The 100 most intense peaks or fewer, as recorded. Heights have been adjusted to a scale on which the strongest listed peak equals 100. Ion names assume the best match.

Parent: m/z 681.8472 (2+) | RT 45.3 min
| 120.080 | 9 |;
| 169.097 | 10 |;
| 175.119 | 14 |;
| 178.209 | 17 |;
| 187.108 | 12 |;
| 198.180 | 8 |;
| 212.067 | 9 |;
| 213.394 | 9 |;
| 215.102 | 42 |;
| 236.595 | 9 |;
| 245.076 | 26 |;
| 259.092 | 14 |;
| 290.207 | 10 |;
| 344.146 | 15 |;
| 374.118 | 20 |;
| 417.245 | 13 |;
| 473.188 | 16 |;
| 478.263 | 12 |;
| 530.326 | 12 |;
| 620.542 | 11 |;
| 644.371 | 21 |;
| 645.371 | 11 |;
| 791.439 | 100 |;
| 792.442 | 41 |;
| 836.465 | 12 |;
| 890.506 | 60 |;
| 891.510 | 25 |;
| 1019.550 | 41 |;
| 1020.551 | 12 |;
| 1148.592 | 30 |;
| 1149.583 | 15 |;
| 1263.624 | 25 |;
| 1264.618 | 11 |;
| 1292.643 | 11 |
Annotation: y1+ (175.119) | y3+ (417.245) | y4+ (530.326) | y5+ (644.371) | y6+ (791.439) | y7+ (890.506) | y8+ (1019.550) | y9+ (1148.592) | y10+ (1263.624) | b2+ (215.102) | b3+ (344.146) | b4+ (473.188) | a2+ (187.108) | internal-DE (245.076) | internal-EE (259.092) | internal-DEE (374.118) | Imm-F (120.080) | y5+ isotope (645.371) | y6+ isotope (792.442) | y7+ isotope (891.510) | y8+ isotope (1020.551) | y10+ isotope (1264.618)
Suggested sequence: VDEEVFNLIER
Reliability: 99%
Modifications: none
Calculated monoisotopic mass: 1361.6827 Da
Mass error: -2.1 ppm
Taxon: Flavobacterium johnsoniae

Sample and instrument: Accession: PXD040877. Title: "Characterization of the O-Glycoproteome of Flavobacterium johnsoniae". The sample was sourced from Flavobacterium johnsoniae UW101. Digestion of the proteins employed trypsin. Spectra were acquired on Orbitrap Fusion Lumos.